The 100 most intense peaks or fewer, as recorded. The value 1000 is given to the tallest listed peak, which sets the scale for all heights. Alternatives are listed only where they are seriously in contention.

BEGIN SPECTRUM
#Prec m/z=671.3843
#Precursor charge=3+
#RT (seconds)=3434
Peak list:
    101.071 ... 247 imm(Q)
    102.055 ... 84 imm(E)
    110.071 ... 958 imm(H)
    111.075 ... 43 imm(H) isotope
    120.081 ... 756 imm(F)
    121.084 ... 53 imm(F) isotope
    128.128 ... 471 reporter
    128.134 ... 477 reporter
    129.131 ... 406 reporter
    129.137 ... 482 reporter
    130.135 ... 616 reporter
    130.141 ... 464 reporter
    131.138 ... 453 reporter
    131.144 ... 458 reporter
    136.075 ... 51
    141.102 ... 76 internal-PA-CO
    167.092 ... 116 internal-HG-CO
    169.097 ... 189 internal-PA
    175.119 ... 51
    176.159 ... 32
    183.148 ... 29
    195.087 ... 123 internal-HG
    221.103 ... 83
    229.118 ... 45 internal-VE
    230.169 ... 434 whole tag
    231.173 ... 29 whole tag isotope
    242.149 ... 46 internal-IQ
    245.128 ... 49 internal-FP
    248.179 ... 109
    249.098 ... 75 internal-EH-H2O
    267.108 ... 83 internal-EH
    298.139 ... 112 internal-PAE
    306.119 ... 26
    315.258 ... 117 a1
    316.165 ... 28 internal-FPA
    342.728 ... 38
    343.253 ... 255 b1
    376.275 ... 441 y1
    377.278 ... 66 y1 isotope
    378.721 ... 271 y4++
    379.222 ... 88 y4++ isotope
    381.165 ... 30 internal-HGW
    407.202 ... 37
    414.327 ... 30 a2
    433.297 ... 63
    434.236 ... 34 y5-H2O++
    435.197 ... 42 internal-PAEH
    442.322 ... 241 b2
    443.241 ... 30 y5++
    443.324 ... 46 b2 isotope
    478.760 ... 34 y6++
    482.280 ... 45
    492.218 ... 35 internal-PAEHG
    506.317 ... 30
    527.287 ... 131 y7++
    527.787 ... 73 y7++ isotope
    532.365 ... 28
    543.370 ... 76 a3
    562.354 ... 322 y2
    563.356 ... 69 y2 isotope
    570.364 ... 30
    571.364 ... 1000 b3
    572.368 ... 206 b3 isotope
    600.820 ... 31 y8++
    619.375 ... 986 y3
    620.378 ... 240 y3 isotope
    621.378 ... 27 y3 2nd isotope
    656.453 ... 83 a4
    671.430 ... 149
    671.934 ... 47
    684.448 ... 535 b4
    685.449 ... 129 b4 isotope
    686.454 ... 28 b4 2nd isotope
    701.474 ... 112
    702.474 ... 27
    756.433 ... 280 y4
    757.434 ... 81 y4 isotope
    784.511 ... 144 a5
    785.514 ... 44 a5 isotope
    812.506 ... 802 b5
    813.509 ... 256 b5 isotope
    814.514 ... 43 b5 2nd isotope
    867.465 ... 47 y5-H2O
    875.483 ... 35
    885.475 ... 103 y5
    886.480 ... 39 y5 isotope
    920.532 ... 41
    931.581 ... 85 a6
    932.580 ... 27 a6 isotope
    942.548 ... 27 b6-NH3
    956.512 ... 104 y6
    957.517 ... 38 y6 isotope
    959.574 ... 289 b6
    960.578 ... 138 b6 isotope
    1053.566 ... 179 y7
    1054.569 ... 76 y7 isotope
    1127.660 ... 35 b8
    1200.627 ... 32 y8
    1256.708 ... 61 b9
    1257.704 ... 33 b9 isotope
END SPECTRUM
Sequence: [TMT6plex]-LVEIQFPAEHGWK[TMT6plex]
Confidence: confident
Mods: a TMT 6/10/11-plex tag on the N-terminus and a TMT 6/10/11-plex tag on K13
Theoretical neutral mass: 2011.1297 Da
Precursor mass error: +0.7 ppm
Share of listed intensity explained: 94%
Precursor neutral mass: 2011.131 Da
Residues the ladder does not order: none

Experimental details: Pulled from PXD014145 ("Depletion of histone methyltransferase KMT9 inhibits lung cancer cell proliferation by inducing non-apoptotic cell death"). Source species: Homo sapiens. Conditions of this sample: strain: A549; material: cells; time: 3 days after transfection; medium: DMEM with 10% fetal calf serum; mixed conditions: siControl and siKMT9alpha knock-down, 4 replicates each. Peptides were produced with trypsin as the protease. Measured on Q Exactive (HCD).